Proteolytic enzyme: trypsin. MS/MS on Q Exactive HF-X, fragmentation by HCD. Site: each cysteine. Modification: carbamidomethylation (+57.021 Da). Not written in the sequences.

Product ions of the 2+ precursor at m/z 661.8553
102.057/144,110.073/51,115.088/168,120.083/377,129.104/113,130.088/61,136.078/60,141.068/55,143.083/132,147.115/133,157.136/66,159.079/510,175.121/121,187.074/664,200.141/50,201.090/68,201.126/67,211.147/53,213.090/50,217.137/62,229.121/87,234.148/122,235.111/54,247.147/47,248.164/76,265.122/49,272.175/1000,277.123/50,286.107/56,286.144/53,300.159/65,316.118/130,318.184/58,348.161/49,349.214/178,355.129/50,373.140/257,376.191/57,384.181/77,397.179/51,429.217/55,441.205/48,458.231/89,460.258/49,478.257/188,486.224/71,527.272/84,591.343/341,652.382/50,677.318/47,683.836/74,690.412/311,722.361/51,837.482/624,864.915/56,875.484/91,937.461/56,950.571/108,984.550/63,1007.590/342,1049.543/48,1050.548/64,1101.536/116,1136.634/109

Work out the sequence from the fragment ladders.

The neutral mass calculated from the precursor m/z 661.8553 and charge 2+ is 1321.696 Da.

y series, C-terminal end first, starting from the mass of water plus a proton (19.018):
y1 147.115: +128.097 = K
y2 248.164: +101.049 = T
y3 349.214: +101.050 = T
y4 478.257: +129.043 = E
y5 591.343: +113.086 = L/I
y6 690.412: +99.069 = V
y7 837.482: +147.070 = F
y8 950.571: +113.089 = L/I
y9 1007.590: +57.019 = G
y10 1136.634: +129.044 = E
Final y -> MH+: 186.07 = perhaps W, or A + D, or E + G (order unknown)

b ladder (N-terminus first), start = proton (1.007):
b(n) 187.074: +186.067 = perhaps W, or A + D, or E + G (order unknown)
b(n) 316.118: +129.044 = E
b(n) 373.140: +57.022 = G
b(n) 486.224: +113.084 = L/I

Partial sequence: [186.067 Da]EGLFVLETTK. L = Leu or Ile.

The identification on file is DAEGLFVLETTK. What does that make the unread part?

186.067 Da is DA, whose residues add up to 186.064.
Whole peptide: calculated 1321.677 Da, measured 1321.696.

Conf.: 0.99
Assigned peaks:
ion	m/z
imm. E	102.06
imm. F	120.08
y1-H2O	129.10
y1-NH3	130.09
y1	147.12
a2	159.08
b2	187.07
internal AE	201.09
internal FV	247.15
y2	248.16
internal EGL	300.16
b3	316.12
internal GLF	318.18
y3	349.21
b4-H2O	355.13
b4	373.14
a5	458.23
y4	478.26
b5	486.22
y5	591.34
y6	690.41
y7	837.48
y8	950.57
y9	1007.59
y10	1136.63